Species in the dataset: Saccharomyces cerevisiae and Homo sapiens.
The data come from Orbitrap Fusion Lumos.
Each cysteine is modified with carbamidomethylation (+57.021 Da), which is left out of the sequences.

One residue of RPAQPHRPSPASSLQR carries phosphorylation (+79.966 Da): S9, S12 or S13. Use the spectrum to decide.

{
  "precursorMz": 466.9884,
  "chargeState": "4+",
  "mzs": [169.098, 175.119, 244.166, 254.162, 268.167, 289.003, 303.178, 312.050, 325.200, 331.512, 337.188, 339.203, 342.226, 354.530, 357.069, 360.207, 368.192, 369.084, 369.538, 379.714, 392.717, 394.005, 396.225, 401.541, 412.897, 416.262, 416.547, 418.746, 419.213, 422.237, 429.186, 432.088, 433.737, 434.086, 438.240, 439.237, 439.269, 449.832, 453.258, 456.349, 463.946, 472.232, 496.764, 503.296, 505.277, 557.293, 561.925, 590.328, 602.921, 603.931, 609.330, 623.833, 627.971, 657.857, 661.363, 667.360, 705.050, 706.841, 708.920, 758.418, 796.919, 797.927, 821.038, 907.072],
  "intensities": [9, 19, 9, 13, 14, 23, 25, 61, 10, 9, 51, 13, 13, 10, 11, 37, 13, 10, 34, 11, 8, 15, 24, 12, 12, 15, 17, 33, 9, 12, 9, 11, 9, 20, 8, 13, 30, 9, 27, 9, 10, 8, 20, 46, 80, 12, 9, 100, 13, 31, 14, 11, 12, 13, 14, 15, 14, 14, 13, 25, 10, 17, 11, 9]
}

S9 is the modified position, so the peptide reads RPAQPHRPS[+79.9663]PASSLQR. y5 at 590.328, y6 at 661.363 and y7 at 758.418 can be explained by S9 but not by S12. The modification must be on S9, not on S13, to fit y4 at 503.296, y5 at 590.328 and y7 at 758.418.

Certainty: 99%
Fragment assignments: 175.119 y1 | 254.162 b2 | 303.178 y2 | 325.200 b3 | 379.714 y7^2 | 416.262 y3 | 422.237 b7^2 | 453.258 b4 | 503.296 y4 | 505.277 b9-H3PO4^2 | 590.328 y5 | 609.330 y11-H3PO4^2 | 657.857 y12-H3PO4^2 | 661.363 y6 | 706.841 y12^2 | 758.418 y7 | 796.919 b15-H3PO4^2